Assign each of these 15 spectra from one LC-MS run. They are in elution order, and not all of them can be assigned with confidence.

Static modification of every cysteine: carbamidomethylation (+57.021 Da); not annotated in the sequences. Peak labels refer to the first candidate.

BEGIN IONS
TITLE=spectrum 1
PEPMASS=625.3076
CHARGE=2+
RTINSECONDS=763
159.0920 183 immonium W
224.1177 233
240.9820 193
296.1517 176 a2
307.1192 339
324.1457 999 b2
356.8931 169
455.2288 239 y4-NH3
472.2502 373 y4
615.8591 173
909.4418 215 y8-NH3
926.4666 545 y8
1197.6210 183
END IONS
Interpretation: WHPDKNPNNK (0.60)

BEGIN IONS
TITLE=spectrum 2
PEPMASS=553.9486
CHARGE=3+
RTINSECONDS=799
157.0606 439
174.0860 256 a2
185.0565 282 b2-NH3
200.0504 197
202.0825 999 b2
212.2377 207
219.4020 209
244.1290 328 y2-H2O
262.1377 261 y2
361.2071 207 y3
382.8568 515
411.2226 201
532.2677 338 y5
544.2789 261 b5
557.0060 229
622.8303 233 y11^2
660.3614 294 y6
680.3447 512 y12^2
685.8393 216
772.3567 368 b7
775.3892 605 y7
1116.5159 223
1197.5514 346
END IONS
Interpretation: SNVDKNNIDKGNVDK (0.99)

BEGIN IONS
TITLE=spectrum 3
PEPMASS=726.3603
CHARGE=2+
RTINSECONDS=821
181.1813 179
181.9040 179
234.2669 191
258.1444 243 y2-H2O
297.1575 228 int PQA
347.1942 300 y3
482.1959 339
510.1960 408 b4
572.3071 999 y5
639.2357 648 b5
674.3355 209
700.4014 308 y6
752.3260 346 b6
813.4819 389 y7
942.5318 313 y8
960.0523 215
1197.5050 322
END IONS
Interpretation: DEQHELKPQAEK (0.90)

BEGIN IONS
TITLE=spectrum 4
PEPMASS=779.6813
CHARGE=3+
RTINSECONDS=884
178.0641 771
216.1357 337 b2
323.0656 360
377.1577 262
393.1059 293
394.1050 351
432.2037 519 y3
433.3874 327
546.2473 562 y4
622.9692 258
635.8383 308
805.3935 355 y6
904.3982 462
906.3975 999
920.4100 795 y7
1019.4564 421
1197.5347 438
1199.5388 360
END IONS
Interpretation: SKSGANENSNNNTVDMKNPCR (0.90)

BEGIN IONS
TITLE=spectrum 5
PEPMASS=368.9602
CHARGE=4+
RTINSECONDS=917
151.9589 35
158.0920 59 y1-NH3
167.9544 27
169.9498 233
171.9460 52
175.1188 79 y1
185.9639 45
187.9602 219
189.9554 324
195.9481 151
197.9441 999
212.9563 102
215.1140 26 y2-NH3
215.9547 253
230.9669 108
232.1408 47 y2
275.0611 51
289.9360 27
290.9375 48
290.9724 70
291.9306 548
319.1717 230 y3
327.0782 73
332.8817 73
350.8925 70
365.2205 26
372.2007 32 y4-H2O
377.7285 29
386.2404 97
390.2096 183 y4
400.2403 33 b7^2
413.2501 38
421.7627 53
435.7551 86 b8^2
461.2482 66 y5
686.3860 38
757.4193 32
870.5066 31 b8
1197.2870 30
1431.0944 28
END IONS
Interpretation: KTKEQIAAAAAASGR (0.99)

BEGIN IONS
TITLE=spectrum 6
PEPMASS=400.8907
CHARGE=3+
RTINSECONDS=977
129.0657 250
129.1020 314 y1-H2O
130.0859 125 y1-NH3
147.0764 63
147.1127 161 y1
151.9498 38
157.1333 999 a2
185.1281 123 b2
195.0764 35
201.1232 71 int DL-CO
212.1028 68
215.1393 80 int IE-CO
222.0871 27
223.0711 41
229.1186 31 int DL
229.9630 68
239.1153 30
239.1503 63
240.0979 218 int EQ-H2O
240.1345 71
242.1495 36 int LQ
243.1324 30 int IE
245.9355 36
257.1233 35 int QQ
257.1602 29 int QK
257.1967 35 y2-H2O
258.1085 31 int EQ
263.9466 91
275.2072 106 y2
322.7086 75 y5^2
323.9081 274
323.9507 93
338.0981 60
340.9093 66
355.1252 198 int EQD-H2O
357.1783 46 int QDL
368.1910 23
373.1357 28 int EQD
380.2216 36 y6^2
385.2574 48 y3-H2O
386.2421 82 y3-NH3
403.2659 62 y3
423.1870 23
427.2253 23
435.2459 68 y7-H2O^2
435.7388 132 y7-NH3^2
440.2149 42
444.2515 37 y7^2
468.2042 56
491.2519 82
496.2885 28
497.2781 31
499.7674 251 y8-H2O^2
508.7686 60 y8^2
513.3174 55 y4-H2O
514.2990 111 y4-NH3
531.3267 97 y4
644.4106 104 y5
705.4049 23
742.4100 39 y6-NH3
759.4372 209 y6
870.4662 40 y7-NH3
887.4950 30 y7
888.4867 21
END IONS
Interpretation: AIEQDLQQKK (0.99)

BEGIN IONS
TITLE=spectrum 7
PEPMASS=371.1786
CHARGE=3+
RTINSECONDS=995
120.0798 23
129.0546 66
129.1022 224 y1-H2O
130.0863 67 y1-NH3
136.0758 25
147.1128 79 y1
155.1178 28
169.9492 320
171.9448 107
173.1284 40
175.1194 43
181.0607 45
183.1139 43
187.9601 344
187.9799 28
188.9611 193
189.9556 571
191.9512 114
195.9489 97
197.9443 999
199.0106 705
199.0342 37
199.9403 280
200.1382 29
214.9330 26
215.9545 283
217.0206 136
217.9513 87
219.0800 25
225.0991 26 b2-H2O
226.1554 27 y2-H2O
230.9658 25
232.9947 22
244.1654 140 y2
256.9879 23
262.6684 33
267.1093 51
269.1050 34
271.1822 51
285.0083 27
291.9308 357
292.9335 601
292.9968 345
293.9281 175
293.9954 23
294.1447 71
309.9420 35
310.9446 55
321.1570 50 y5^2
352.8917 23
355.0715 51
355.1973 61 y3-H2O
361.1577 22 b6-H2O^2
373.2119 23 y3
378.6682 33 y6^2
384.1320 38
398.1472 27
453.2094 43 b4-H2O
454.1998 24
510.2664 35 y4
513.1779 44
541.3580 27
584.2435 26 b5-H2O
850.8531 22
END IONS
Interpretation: QNIDMHEPK (0.90)

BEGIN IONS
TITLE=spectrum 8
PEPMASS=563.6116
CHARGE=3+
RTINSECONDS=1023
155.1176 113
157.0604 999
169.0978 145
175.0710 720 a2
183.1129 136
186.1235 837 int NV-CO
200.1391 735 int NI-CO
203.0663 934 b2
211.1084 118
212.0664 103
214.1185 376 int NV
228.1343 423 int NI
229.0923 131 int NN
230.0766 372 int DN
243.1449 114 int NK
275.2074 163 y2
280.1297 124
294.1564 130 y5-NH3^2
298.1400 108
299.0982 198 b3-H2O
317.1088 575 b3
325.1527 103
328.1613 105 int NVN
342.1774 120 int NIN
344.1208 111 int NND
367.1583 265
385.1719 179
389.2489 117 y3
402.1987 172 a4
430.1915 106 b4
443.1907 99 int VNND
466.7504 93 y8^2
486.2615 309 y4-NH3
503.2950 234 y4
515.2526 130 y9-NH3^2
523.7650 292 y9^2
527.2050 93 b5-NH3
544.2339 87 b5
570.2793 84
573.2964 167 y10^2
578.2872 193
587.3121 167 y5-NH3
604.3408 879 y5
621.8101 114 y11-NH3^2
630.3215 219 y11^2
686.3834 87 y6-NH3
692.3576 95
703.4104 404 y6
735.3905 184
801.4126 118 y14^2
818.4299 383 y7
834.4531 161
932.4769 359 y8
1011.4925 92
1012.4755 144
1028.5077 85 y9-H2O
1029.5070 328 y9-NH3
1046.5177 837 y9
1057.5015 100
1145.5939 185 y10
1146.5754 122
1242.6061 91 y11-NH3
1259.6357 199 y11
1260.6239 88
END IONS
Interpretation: SDNINVNNDVTNNKK (0.99)

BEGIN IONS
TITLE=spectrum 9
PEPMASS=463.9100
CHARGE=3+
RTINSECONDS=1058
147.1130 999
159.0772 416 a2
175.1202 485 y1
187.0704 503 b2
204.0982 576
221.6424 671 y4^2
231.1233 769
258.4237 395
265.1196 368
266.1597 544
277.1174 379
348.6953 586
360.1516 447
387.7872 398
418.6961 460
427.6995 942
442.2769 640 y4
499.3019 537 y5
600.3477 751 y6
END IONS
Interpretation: GEM[Oxidation]KGSAITGPVAR (0.90)

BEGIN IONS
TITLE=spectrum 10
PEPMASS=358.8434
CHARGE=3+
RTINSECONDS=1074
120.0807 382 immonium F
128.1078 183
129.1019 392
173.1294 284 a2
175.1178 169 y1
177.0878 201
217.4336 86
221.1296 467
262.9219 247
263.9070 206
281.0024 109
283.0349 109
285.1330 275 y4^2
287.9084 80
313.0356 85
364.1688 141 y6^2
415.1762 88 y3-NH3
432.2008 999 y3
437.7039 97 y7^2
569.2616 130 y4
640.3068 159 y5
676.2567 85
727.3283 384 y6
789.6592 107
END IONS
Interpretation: VTFSAHPCR (0.99)

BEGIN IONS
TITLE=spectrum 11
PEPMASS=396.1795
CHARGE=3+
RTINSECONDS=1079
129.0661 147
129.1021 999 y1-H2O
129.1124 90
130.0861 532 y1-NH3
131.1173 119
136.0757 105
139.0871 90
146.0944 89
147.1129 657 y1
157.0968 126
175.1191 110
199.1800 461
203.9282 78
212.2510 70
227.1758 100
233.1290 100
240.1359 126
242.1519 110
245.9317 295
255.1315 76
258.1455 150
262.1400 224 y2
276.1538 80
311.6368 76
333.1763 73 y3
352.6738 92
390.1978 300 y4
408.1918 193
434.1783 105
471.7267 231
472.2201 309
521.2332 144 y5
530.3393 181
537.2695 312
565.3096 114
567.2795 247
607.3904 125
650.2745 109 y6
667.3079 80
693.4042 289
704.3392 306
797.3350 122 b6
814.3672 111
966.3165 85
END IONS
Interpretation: CKTFEMGADK (0.99)

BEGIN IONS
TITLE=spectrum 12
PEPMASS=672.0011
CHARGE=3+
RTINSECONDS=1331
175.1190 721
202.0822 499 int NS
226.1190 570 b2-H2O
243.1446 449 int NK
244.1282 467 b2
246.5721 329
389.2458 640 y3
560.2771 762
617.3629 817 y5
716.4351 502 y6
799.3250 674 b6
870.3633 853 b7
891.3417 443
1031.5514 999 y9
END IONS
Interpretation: DKYNYDALNSNVEVNKK (0.90)

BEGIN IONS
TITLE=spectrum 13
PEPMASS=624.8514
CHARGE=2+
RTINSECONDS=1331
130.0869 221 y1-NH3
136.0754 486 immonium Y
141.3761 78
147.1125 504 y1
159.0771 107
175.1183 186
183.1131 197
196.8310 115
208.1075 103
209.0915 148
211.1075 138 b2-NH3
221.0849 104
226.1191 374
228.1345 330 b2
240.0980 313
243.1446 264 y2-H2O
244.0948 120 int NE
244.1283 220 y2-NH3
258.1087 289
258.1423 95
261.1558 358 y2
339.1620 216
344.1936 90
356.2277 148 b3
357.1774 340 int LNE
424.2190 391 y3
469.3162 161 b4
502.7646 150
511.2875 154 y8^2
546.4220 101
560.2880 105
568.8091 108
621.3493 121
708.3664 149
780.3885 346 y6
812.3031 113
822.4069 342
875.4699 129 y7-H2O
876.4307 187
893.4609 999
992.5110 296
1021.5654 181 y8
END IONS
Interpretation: LNKLNELYNK (0.99)

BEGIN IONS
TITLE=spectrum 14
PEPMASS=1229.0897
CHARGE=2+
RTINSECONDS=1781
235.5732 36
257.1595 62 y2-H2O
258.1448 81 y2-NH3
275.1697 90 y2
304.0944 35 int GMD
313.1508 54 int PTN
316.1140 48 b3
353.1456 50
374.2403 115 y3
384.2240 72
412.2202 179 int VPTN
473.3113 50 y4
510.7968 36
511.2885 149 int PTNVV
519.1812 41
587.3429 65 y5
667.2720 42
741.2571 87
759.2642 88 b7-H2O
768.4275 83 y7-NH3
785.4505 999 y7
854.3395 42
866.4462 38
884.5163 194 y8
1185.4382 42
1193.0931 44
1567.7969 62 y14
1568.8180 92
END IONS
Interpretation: EEGMDNTINNNNNIVPTNVVQK (0.90)

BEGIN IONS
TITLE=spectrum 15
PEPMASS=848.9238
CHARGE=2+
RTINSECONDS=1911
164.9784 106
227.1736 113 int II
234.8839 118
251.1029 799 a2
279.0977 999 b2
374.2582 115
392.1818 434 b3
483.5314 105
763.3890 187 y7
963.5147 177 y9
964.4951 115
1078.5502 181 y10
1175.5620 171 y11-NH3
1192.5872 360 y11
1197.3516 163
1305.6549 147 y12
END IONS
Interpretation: DYIINDISSSNNITK (0.90)

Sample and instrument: The study asks how the CCCH zinc finger protein MD3 controls male gametocyte development in Plasmodium falciparum. Proximity labelling (BioID) of MD3 in gametocytes, followed by mass spectrometry of the biotinylated proteins, was used to map its interaction network. Sample conditions: organism: Plasmodium falciparum. Cleaved with trypsin. The peptide ions were fragmented by HCD.